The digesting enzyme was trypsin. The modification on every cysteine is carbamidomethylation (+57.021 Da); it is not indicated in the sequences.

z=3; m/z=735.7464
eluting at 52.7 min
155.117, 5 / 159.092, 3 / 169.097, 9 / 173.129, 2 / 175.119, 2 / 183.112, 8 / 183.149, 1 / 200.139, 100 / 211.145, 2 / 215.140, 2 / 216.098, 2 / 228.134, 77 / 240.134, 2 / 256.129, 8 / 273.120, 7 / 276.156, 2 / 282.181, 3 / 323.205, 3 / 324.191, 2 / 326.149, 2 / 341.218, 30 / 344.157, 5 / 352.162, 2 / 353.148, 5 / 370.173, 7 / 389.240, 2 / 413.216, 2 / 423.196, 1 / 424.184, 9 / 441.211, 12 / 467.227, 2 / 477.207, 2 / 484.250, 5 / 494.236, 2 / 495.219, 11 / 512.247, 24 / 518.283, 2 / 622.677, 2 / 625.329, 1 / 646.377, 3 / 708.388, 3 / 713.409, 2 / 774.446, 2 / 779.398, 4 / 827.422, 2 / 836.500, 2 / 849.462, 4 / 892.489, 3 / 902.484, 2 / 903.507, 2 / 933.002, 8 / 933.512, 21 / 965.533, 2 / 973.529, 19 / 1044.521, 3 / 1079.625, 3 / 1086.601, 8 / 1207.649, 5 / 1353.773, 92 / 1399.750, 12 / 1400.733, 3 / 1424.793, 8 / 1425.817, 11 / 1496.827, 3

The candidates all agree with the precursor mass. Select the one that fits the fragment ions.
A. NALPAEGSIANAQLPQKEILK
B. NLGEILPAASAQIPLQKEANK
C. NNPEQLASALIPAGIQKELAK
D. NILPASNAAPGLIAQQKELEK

D, i.e. NILPASNAAPGLIAQQKELEK. b and y ion matches: 1 for A, 1 for B, 1 for C and 14 for D.

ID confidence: very strong
Interpreted peaks: 276.156 (y2), 389.240 (y3), 518.283 (y4), 646.377 (y5), 774.446 (y6), 902.484 (y7), 973.529 (y8), 1086.601 (y9), 1353.773 (y12), 1424.793 (y13), 933.002 (y18²⁺), 228.134 (b2), 341.218 (b3), 965.533 (b19²⁺), 323.205 (b3-H2O), 324.191 (b3-NH3), 200.139 (a2), 169.097 (int PA), 183.149 (int LP-CO), 211.145 (int LP), 240.134 (int AAP), 256.129 (int PAS), 273.120 (int ASN), 282.181 (int LPA), 344.157 (int ASNA), 370.173 (int PASN), 441.211 (int PASNA), 512.247 (int PASNAA)